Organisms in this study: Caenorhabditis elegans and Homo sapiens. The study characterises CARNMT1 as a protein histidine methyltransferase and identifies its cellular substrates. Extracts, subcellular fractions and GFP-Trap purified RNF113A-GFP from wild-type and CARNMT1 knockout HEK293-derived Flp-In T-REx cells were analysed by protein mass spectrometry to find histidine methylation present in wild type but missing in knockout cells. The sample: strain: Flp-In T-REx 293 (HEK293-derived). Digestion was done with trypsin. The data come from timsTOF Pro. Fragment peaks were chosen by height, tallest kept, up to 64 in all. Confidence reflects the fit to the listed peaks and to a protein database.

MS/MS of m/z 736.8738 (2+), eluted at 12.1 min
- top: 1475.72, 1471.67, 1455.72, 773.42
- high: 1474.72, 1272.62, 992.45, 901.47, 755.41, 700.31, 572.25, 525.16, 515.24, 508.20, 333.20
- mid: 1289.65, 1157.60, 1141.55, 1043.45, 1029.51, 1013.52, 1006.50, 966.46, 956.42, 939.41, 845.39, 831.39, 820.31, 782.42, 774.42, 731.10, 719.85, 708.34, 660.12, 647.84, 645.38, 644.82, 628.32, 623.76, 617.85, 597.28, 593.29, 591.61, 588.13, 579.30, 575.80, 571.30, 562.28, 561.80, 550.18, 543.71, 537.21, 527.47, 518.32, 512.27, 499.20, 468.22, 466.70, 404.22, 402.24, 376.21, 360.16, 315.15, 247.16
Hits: {"(+26)-ASMQQQQQLASAR": "leaning"}
Observed mass: 1471.733 Da
Annotation: 404.22 -> y4 | 572.25 -> b5 | 579.30 -> y10++ | 644.82 -> y11++ | 645.38 -> y6 | 700.31 -> b6 | 755.41 -> y7-H2O | 773.42 -> y7 | 901.47 -> y8 | 939.41 -> b8-NH3 | 956.42 -> b8 | 1157.60 -> y10